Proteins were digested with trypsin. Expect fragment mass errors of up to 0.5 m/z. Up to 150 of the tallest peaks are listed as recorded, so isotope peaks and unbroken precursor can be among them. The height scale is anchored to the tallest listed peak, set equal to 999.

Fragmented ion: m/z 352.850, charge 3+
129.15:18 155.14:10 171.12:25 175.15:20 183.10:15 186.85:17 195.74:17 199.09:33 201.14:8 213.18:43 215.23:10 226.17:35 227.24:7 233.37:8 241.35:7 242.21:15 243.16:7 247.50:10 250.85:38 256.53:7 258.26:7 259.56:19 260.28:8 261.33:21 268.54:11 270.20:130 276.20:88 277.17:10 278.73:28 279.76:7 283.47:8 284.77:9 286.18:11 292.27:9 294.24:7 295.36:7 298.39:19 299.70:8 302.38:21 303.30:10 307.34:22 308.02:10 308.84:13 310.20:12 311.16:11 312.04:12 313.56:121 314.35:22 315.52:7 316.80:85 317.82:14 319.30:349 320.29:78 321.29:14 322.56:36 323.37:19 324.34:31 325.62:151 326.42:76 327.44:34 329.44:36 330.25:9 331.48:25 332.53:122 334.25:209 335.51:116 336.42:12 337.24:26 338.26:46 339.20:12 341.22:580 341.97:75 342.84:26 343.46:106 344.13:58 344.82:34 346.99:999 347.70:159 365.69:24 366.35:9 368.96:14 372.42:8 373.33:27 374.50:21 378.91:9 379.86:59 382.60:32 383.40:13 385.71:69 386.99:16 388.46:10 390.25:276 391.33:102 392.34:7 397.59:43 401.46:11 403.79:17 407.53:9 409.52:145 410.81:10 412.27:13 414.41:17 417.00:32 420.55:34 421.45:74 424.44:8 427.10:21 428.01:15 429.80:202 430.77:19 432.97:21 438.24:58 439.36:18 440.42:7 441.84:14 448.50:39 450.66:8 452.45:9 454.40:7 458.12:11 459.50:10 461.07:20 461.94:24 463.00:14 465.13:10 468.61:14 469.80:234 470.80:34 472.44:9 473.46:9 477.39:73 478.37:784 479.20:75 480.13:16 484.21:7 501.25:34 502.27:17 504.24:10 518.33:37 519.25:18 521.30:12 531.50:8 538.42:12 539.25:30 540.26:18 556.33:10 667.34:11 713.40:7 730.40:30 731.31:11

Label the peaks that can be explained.
171.12 -> a2 | 199.09 -> b2 | 270.20 -> b5++ | 276.20 -> y2 | 319.30 -> y8+++ | 325.62 -> b6-NH3++ or b6-H2O++ | 334.25 -> b6++ | 346.99 -> precursor-H2O+++ | 390.25 -> y3 | 429.80 -> y7++ | 478.37 -> y8++ | 518.33 -> y4 | 539.25 -> b5 | 730.40 -> y6 | 731.31 -> y6 M+1

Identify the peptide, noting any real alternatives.
TPKPDQNTR
Reliability: 90%

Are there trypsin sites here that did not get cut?
No missed cleavages.

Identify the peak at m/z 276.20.
The annotation at m/z 276.20 is y2, which stands for the last 2 residues (TR), charge 1+.

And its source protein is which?
Methylcrotonoyl-CoA carboxylase subunit alpha, mitochondrial (CGI_10023847, K1RSA6), residues 1148 to 1156; it is shared, with other genes numbering 2.